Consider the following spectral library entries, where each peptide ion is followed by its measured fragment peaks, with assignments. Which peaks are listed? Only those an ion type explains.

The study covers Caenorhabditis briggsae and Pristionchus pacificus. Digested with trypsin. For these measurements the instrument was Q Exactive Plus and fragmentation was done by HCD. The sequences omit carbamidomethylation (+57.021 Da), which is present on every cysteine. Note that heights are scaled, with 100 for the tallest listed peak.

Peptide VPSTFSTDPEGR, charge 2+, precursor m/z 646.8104
120.08 ... 8 = immonium F; 157.10 ... 8 = internal PS-CO; 167.08 ... 4 = internal PS-H2O; 169.13 ... 30 = a2; 175.12 ... 6 = y1;
185.09 ... 19 = internal PS; 189.09 ... 4 = internal ST; 197.13 ... 32 = b2; 232.14 ... 18 = y2; 268.13 ... 12 = internal PST-H2O;
284.16 ... 11 = b3; 286.14 ... 9 = internal PST; 367.20 ... 8 = b4-H2O; 385.21 ... 6 = b4; 433.21 ... 7 = internal PSTF;
441.21 ... 2 = y4-NH3; 458.24 ... 76 = y4; 496.23 ... 12 = y9-H2O^2; 504.28 ... 3 = a5; 514.27 ... 3 = b5-H2O;
520.24 ... 3 = internal PSTFS; 532.28 ... 5 = b5; 539.74 ... 4 = y10-H2O^2; 573.26 ... 9 = y5; 588.27 ... 10 = y11-H2O^2;
597.28 ... 100 = y11^2; 637.80 ... 9 = parent-H2O^2; 674.31 ... 15 = y6; 761.34 ... 38 = y7; 835.38 ... 12 = b8;
908.41 ... 30 = y8; 1009.46 ... 23 = y9; 1096.49 ... 44 = y10
Confidence: very high, 99%

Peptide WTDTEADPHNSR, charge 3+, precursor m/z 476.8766
102.06 ... 4 = immonium E; 110.07 ... 6 = immonium H; 159.09 ... 50 = immonium W; 175.12 ... 5 = y1; 189.09 ... 6 = internal TD-CO;
199.07 ... 4 = internal TD-H2O; 203.10 ... 3 = internal TE-CO; 217.08 ... 10 = internal TD; 231.10 ... 7 = internal TE; 235.12 ... 7 = internal PH;
257.13 ... 19 = y4^2; 260.14 ... 5 = a2; 262.15 ... 3 = y2; 288.13 ... 4 = b2; 296.65 ... 4 = y5-H2O^2;
305.66 ... 100 = y5^2; 328.11 ... 5 = internal DTE-H2O; 346.12 ... 4 = internal DTE; 376.19 ... 19 = y3; 398.69 ... 5 = y7^2;
417.16 ... 5 = internal DTEA; 454.21 ... 6 = y8-H2O^2; 463.21 ... 4 = y8^2; 471.20 ... 6 = parent-NH3^3; 513.25 ... 11 = y4;
513.73 ... 11 = y9^2; 571.25 ... 8 = y10^2; 610.31 ... 40 = y5; 621.77 ... 6 = y11^2; 725.33 ... 9 = y6;
796.37 ... 8 = y7; 925.42 ... 4 = y8
Confidence: very high, 99%

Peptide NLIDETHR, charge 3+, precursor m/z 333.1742
74.06 ... 4 = immonium T; 84.05 ... 3 = immonium E-H2O; 86.10 ... 100 = immonium L/I; 87.06 ... 8 = a1; 88.04 ... 4 = immonium D;
102.06 ... 3 = immonium E; 110.07 ... 2 = immonium H; 112.09 ... 1 = immonium R-NH3; 156.59 ... 2 = y2^2; 175.12 ... 17 = y1;
200.14 ... 19 = a2; 201.12 ... 3 = internal ID-CO; 207.12 ... 5 = y3^2; 217.08 ... 4 = internal DE-CO; 228.13 ... 2 = b2;
229.12 ... 4 = internal ID; 245.08 ... 3 = internal DE; 257.46 ... 2 = y6^3; 262.63 ... 7 = y4-H2O^2; 271.64 ... 4 = y4^2;
312.18 ... 4 = y2; 320.15 ... 2 = y5-H2O^2; 329.15 ... 27 = y5^2; 385.69 ... 13 = y6^2; 413.23 ... 6 = y3;
542.27 ... 6 = y4; 657.29 ... 15 = y5
Confidence: very high, 99%

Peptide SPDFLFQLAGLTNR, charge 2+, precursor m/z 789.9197
120.08 ... 10 = immonium F; 157.10 ... 16 = a2; 175.12 ... 8 = y1; 185.09 ... 12 = b2; 213.09 ... 16 = internal PD;
235.11 ... 4 = internal DF-CO; 261.16 ... 3 = internal FL; 263.10 ... 6 = internal DF; 282.11 ... 8 = b3-H2O; 289.16 ... 6 = y2;
300.12 ... 46 = b3; 360.16 ... 16 = internal PDF; 376.19 ... 4 = internal DFL; 389.22 ... 3 = internal LFQ; 390.21 ... 17 = y3;
419.19 ... 28 = a4; 429.18 ... 5 = b4-H2O; 447.19 ... 44 = b4; 473.24 ... 6 = internal PDFL; 503.29 ... 7 = y4;
532.28 ... 21 = a5; 542.26 ... 11 = b5-H2O; 560.27 ... 18 = b5; 560.31 ... 28 = y5; 620.31 ... 3 = internal PDFLF;
631.35 ... 58 = y6; 679.35 ... 5 = a6; 689.33 ... 7 = b6-H2O; 707.34 ... 10 = b6; 744.44 ... 45 = y7;
746.41 ... 6 = y13^2; 748.37 ... 3 = internal PDFLFQ; 780.91 ... 4 = parent-H2O^2; 781.41 ... 6 = parent-NH3^2; 817.39 ... 3 = b7-H2O;
835.40 ... 9 = b7; 855.47 ... 7 = y8-NH3; 872.50 ... 55 = y8; 930.48 ... 3 = b8-H2O; 948.49 ... 7 = b8;
1002.53 ... 6 = y9-NH3; 1019.56 ... 100 = y9; 1132.65 ... 38 = y10; 1279.72 ... 12 = y11; 1394.74 ... 10 = y12
Confidence: very high, 99%

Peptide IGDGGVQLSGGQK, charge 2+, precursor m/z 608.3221
84.08 ... 10 = immonium K-NH3; 86.10 ... 100 = immonium L/I; 129.10 ... 18 = y1-H2O; 130.09 ... 5 = y1-NH3; 143.12 ... 10 = a2;
147.11 ... 11 = y1; 171.11 ... 21 = b2; 173.06 ... 5 = internal GD; 214.12 ... 4 = internal GGV; 230.08 ... 7 = internal GDG;
258.14 ... 4 = a3; 286.14 ... 14 = b3; 287.10 ... 5 = internal GDGG; 372.19 ... 4 = y4-NH3; 389.21 ... 10 = y4;
459.22 ... 5 = y5-NH3; 476.25 ... 25 = y5; 523.27 ... 4 = y11^2; 551.78 ... 5 = y12^2; 589.33 ... 16 = y6;
599.31 ... 6 = parent-H2O^2; 700.36 ... 13 = y7-NH3; 717.39 ... 32 = y7; 816.46 ... 8 = y8; 873.48 ... 13 = y9;
930.50 ... 17 = y10; 1045.53 ... 14 = y11; 1102.55 ... 37 = y12
Confidence: very high, 99%

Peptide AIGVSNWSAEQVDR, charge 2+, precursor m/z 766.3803
129.10 ... 29 = internal GV-CO; 157.10 ... 7 = internal GV; 157.13 ... 54 = a2; 159.09 ... 7 = immonium W; 175.12 ... 21 = y1;
185.13 ... 36 = b2; 187.11 ... 4 = internal VS; 202.08 ... 4 = internal SN; 242.15 ... 62 = b3; 244.13 ... 6 = internal GVS;
290.15 ... 13 = y2; 313.22 ... 40 = a4; 341.22 ... 15 = b4; 389.21 ... 9 = y3; 410.24 ... 4 = b5-H2O;
428.25 ... 4 = b5; 495.73 ... 3 = y8^2; 517.27 ... 15 = y4; 525.26 ... 4 = b6-NH3; 646.32 ... 15 = y5;
665.32 ... 4 = y12-H2O^2; 665.81 ... 9 = y12-NH3^2; 674.32 ... 5 = y12^2; 700.38 ... 4 = a7; 711.34 ... 6 = b7-NH3;
717.35 ... 26 = y6; 728.37 ... 6 = b7; 757.37 ... 8 = parent-H2O^2; 757.87 ... 17 = parent-NH3^2; 804.38 ... 75 = y7;
990.46 ... 36 = y8; 1087.48 ... 3 = y9-NH3; 1104.51 ... 28 = y9; 1173.53 ... 4 = y10-H2O; 1191.54 ... 100 = y10;
1330.59 ... 4 = y12-NH3; 1347.63 ... 27 = y12
Confidence: very high, 99%